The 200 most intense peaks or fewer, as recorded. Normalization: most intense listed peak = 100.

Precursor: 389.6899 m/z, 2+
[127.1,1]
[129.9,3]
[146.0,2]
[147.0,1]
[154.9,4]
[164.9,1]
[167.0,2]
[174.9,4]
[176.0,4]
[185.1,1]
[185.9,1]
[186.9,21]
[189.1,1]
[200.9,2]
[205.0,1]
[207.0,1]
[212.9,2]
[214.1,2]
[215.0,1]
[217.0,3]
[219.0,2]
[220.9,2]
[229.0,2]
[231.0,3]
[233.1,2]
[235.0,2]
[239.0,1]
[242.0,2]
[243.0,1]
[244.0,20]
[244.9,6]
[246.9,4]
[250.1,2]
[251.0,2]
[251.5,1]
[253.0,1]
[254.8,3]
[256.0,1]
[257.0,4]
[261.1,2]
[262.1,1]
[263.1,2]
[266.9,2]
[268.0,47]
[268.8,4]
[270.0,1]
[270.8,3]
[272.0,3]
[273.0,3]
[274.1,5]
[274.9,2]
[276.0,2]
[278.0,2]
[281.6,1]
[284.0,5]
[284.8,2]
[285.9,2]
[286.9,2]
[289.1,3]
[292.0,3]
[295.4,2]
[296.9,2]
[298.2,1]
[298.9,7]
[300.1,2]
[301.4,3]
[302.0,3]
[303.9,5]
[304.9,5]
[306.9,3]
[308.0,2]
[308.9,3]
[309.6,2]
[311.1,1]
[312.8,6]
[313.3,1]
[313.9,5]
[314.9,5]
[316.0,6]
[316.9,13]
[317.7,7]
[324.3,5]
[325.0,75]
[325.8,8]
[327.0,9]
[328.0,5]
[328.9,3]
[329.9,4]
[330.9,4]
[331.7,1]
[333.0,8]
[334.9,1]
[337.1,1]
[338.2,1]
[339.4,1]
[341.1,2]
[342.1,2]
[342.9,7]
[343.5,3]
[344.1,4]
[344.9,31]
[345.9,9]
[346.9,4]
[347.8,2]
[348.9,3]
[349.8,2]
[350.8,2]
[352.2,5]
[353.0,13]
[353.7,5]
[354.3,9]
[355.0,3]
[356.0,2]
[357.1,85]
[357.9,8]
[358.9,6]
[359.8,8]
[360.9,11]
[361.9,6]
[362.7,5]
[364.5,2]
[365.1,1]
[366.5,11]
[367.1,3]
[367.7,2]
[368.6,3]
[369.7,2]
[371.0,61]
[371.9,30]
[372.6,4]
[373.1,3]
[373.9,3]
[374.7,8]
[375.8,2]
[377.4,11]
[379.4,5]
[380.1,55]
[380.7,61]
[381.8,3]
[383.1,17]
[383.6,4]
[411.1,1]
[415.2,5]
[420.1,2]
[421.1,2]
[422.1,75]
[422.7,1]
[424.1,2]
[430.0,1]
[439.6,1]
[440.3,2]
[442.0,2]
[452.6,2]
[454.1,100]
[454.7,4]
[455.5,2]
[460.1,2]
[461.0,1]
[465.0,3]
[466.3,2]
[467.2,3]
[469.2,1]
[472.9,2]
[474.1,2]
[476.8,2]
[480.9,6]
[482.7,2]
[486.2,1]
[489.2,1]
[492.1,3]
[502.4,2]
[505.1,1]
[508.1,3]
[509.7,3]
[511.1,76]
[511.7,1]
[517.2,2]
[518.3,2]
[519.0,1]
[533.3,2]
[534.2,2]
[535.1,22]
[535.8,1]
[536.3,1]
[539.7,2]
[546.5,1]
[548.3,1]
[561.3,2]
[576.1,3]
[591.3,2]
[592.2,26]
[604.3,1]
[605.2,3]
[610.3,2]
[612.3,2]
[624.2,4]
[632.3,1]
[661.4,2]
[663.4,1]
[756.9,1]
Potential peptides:
1. WGIGCSR	fair, 70%
2. something unlisted	speculative, 30%
Precursor neutral mass: 777.365 Da
Identified fragments:
- 174.9: y1
- 244.0: b2
- 268.0: y5++
- 357.1: b3
- 357.9: b3 13C
- 380.7: parent-H2O++
- 422.1: y4
- 535.1: y5
- 592.2: y6

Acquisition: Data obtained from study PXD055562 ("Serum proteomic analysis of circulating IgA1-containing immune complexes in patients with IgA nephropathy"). The origin of the sample is Homo sapiens. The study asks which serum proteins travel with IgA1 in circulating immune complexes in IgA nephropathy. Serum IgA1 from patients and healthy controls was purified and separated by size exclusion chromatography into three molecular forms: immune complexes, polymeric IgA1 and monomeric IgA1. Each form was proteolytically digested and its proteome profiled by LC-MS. Enzymatic digestion was performed using trypsin. Data acquired on LTQ Orbitrap Velos. MS2 resolution: low (0.5 m/z tolerance).